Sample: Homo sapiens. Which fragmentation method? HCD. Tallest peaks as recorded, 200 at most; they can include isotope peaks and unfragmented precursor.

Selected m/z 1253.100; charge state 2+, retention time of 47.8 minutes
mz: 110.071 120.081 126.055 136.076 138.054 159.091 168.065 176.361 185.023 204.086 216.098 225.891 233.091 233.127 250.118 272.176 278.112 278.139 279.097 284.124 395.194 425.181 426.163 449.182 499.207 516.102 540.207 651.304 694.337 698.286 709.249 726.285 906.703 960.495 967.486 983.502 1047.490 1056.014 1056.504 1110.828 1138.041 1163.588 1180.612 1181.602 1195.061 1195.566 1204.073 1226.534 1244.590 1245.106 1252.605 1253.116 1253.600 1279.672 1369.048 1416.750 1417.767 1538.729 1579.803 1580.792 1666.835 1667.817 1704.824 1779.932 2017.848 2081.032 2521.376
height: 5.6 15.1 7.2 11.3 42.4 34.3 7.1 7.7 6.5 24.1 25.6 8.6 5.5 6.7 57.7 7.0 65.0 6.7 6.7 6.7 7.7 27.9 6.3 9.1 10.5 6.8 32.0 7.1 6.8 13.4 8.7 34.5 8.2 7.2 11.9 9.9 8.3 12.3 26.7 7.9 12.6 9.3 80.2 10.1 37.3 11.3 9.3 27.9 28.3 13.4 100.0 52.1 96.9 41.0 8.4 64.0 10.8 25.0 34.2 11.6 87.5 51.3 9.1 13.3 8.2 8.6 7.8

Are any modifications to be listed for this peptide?
No reportable modification.

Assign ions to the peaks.
395.194 = y3, 967.486 = y8, 1180.612 = y10, 1279.672 = y11, 1416.750 = y12, 1579.803 = y13, 1666.835 = y14, 1779.932 = y15, 983.502 = y16²⁺, 2081.032 = y17, 278.112 = b2, 425.181 = b3, 540.207 = b4, 726.285 = b5, 1226.534 = b9, 1538.729 = b12, 1056.014 = b17²⁺, 1163.588 = y10-NH3, 709.249 = b5-NH3, 1047.490 = b17-NH3²⁺, 250.118 = a2, 1244.590 = precursor-NH3²⁺, 216.098 = int. SQ, 449.182 = int. FDW, 110.071 = H immonium, 120.081 = F immonium, 136.076 = Y immonium, 159.091 = W immonium

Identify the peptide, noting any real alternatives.
NYFDWISYHVGRPFISQYNV [99%]

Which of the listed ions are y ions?
y3, y8, y10, y11, y12, y13, y14, y15, y16 and y17.

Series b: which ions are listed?
b2, b3, b4, b5, b9, b12 and b17.